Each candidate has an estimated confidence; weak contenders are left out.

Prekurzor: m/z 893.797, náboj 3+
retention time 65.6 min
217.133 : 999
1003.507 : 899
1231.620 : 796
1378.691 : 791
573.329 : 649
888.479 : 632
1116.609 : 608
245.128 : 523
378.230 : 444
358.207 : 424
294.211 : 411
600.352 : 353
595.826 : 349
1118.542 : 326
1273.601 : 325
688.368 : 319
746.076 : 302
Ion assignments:
573.329 y5
688.368 y6 +D
888.479 y8 +SL
1003.507 y9 +D
1116.609 y10 +L
1231.620 y11 +D
1378.691 y12 +F
245.128 b2 +PF
600.352 b6
217.133 a2
Interpretation: PFGLGKPAEYLQFDLDSLDQNLAK
Confidence in the match: good, 90%
Also possible: none
PTMs: none | Formula: C123H187N29O38 | Precursor neutral mass: 2678.369 Da | Specificity: one end was not made by the enzyme | Residues whose order the peaks leave open: P1-F2, G3-K6, P7-Q12, S17-L18, Q20-K24

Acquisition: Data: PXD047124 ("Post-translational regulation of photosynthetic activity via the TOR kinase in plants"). In terms of species, the sample is from Nicotiana benthamiana. Sample conditions: material: leaf; treatment: biotin labelling; time: 2 h; extract: streptavidin enrichment of biotinylated proteins. Proteolytic enzyme: trypsin. Setup: Q Exactive, HCD.